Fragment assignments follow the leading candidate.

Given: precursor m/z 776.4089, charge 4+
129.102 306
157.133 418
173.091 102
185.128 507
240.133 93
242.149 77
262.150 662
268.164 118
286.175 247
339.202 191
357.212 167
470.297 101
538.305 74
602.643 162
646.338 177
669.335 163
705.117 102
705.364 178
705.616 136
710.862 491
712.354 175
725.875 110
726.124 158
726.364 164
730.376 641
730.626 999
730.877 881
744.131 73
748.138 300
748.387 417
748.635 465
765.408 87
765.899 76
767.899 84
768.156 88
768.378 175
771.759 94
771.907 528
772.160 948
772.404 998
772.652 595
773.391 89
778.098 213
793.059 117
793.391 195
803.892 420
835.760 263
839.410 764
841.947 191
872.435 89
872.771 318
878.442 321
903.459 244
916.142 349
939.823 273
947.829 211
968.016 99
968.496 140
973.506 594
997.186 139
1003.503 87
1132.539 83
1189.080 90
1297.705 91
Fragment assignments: 262.150 is y2; 538.305 is y9 2+; 646.338 is y11 2+; 710.862 is y12 2+; 768.378 is y13 2+; 803.892 is y14 2+; 839.410 is y15 2+; 903.459 is y16 2+; 602.643 is y16 3+; 1003.503 is y18 2+; 669.335 is y18 3+; 712.354 is y19 3+; 1132.539 is y20 2+; 1189.080 is y21 2+; 793.059 is y21 3+; 835.760 is y22 3+; 878.442 is y23 3+; 916.142 is y24 3+; 939.823 is y25 3+; 705.117 is y25 4+; 973.506 is y26 3+; 730.376 is y26 4+; 997.186 is y27 3+; 748.138 is y27 4+; 185.128 is b2; 286.175 is b3; 357.212 is b4; 470.297 is b5; 1297.705 is b12; 841.947 is b16 2+; 947.829 is b26 3+; 268.164 is b3-H2O; 339.202 is b4-H2O; 157.133 is a2; 771.907 is p-H2O 4+; 772.160 is p-NH3 4+; 173.091 is internal AT; 242.149 is internal LQ; 705.364 is y25 4+ isotope; 705.616 is y25 4+ 2nd isotope; 730.626 is y26 4+ isotope; 730.877 is y26 4+ 2nd isotope; 748.387 is y27 4+ isotope; 748.635 is y27 4+ 2nd isotope; 772.404 is p-NH3 4+ isotope; 772.652 is p-NH3 4+ 2nd isotope; 793.391 is y21 3+ isotope
Best hit: LATALQKLEEAEKAADESERGMKVIESR
Assignment confidence: secure, 99%
Elemental formula: C130H224N38O47S
From protein: Tropomyosin alpha-1 chain (TPM1, P09493)
Protein positions: 106-133
Observed mass: 3101.606 Da

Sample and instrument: The sample was taken from Homo sapiens. Sample details: material: FFPE prostate tissue; extract: whole cell protein extract; method: super-SILAC spike-in, SAX fractionation, Q Exactive. The proteins underwent trypsin digestion. Ions fragmented via HCD.